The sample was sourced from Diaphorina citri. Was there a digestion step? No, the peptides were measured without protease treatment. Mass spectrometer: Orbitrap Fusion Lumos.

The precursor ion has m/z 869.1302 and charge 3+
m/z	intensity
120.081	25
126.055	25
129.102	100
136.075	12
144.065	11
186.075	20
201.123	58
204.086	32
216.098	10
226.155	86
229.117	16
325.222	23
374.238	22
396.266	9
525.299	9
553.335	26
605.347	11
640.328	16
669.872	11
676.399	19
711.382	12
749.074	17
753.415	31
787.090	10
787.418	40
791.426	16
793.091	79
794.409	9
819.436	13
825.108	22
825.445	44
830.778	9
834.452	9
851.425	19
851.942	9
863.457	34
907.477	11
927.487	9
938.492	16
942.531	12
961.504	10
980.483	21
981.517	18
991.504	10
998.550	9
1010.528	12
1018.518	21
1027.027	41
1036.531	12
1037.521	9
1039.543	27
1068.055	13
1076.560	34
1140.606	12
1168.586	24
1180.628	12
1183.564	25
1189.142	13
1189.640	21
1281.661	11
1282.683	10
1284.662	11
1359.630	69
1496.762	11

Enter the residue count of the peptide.
Length: 23 residues.

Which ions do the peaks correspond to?
immonium F at 120.08, a2 at 201.12, internal SQ at 216.10, internal PK at 226.16, b2 at 229.12, internal PKV at 325.22, y3 at 374.24, b5 at 553.34, internal PKVAED at 640.33, y6 at 676.40, b7 at 753.42, y7 at 791.43, y21 3+ at 793.09, b15-H2O 2+ at 825.45, b15 2+ at 834.45, b8-NH3 at 851.43, prec-NH3 3+ at 863.46, y8 at 938.49, b9 at 981.52, y17 2+ at 991.50, y18-NH3 2+ at 1018.52, y18 2+ at 1027.03, y9 at 1039.54, y19-NH3 2+ at 1068.06, y19 2+ at 1076.56, y20 2+ at 1140.61, y10 at 1168.59, b21 2+ at 1180.63, y21 2+ at 1189.14, y21 2+ 13C at 1189.64, y11 at 1281.66, y13 at 1496.76

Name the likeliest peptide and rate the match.
DLPKVAEDLKSQLETFDSSKKLN [very strong, 99%]